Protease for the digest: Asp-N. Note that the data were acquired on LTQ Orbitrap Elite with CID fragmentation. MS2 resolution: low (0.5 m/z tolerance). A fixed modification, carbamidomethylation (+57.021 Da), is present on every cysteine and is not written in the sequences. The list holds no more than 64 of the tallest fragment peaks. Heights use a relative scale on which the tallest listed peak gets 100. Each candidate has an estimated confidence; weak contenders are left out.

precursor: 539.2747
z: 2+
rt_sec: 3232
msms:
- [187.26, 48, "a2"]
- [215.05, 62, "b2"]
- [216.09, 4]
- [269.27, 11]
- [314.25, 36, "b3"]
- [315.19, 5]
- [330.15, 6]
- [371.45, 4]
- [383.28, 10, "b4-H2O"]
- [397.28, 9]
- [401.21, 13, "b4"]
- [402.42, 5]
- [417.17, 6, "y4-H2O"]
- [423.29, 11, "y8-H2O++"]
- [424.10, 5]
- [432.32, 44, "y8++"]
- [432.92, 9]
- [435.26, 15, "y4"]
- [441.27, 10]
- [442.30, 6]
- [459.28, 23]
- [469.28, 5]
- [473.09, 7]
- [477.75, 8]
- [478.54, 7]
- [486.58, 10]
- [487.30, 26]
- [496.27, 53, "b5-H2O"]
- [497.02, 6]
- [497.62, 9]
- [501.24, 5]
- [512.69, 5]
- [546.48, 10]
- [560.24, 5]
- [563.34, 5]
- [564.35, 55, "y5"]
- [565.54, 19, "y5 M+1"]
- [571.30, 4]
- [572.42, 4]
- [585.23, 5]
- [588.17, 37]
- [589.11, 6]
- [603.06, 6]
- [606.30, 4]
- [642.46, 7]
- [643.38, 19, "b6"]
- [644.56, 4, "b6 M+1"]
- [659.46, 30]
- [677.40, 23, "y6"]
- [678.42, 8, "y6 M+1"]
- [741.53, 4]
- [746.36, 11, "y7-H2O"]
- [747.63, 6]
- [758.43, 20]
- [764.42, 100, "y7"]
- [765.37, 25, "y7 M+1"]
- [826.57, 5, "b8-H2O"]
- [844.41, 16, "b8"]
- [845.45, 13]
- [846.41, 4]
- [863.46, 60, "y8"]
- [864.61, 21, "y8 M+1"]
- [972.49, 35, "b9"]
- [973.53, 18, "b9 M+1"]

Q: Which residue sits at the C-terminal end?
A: The residue is serine (S).

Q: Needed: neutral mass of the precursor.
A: Evaluating 2 × (m/z − 1.00728) gives 1076.535 Da.

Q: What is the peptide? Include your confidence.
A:
1) DVVSIENSKS (0.99)

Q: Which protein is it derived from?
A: Probable 5-methyltetrahydropteroyltriglutamate--homocysteine methyltransferase (met26, Q9UT19), residues 671 to 680.

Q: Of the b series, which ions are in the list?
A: b2, b3, b4, b6, b8 and b9.

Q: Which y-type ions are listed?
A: y4, y5, y6, y7 and y8.

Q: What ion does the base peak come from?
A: At m/z 764.42 the ion is y7, which denotes the last 7 residues (SIENSKS), charge 1+.